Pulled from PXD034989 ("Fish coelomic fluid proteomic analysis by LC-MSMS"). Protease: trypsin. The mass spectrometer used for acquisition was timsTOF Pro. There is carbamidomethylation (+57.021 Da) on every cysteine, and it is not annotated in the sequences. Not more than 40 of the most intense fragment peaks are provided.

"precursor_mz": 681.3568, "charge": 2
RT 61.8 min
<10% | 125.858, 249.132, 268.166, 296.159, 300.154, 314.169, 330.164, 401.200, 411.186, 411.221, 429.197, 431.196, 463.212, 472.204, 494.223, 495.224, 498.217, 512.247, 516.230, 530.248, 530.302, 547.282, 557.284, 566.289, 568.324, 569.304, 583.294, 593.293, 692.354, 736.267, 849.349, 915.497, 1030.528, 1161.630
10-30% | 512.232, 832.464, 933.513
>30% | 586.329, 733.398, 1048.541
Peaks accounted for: b3-H2O = 296.16, AID internal = 300.15, b3 = 314.17, IDT internal = 330.16, a4 = 401.20, b4-H2O = 411.19, b4 = 429.20, b5-H2O = 512.23, b5 = 530.25, y5-H2O = 568.32, y5-NH3 = 569.30, y5 = 586.33, y6 = 733.40, y7 = 832.46, y8-H2O = 915.50, y8 = 933.51, y9-H2O = 1030.53, y9 = 1048.54, y10 = 1161.63
Rank 1: EAIDTVFPSNIR
Confidence: 99%
Modified residues: none | Formula: C60H96N16O20 | Monoisotopic mass: 1360.6987 Da | Precursor mass error: +0.3 ppm | Cleavages seen: 6 of 11 | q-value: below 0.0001 | Stretches of unproven order: E1-A2, P8-R12